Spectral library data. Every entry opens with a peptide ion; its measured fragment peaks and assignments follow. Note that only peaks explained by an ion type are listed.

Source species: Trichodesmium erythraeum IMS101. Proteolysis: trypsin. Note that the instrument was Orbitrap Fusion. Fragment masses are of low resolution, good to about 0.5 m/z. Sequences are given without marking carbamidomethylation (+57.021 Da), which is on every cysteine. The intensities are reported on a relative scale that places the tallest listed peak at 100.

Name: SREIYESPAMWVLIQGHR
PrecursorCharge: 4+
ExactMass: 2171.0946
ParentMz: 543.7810
mz: [136.06,159.05,175.13,185.09,312.14,355.13,369.15,373.16,458.22,480.26,486.22,497.23,498.19,593.29,610.26,611.32,621.25,649.26,650.24,654.30,698.29,723.41,724.43,750.29,778.31,779.31,822.48,823.45,837.38,847.35,865.39,1008.52,1009.53,1139.54]
rel: [51,31,19,13,28,22,36,26,46,14,67,64,17,13,64,25,24,57,27,18,20,100,57,24,76,36,76,39,20,15,35,55,37,18]
ann: ["immonium Y","immonium W","y1","y3++","y2","b3-H2O","y3","b3","a4","y4-NH3","b4","y4","y4 isotope","y5-NH3","y5","y5 isotope","a5","b5","b5 isotope","y11++","y12++","y6","y6 isotope","a6","b6","b6 isotope","y7","y7 isotope","a7","b7-H2O","b7","y8","y8 isotope","y9"]
ID confidence: 99%

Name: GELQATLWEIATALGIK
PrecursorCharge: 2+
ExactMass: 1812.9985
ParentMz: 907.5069
mz: [187.08,260.20,272.19,300.13,317.23,411.27,430.27,583.33,585.29,602.39,655.39,673.41,685.40,696.34,768.52,786.37,915.56,916.50,1028.40,1101.57,1102.58,1214.57,1315.72]
rel: [61,19,24,20,43,21,32,19,25,40,20,42,21,24,26,33,39,25,19,100,26,29,42]
ann: ["b2","y2","a3","b3","y3","b4-NH3","y4","b6-NH3","y6-NH3","y6","y7-H2O","y7","a7","b7-NH3","y8-H2O","y8","y9","y9 isotope","b9","y10","y10 isotope","y11","y12"]
ID confidence: 99%